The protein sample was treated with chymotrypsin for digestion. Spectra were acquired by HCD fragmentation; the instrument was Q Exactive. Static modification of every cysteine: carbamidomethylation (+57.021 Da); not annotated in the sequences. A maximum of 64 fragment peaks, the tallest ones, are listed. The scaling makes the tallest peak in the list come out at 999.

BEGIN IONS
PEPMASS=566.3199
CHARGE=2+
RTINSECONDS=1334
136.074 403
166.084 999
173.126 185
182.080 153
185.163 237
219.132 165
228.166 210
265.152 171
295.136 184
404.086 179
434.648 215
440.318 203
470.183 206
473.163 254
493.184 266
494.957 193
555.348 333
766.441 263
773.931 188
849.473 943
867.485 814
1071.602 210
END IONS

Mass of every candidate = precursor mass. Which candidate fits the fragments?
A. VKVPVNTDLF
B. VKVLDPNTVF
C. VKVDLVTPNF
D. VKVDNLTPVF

B: VKVLDPNTVF. Compare the matched b and y ions: 1 for A, 6 for B, 2 for C and 3 for D.

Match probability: 99%
Fragment annotation: 166.084: y1; 265.152: y2; 228.166: b2; 440.318: b4; 555.348: b5; 766.441: b7; 867.485: b8; 849.473: b8-H2O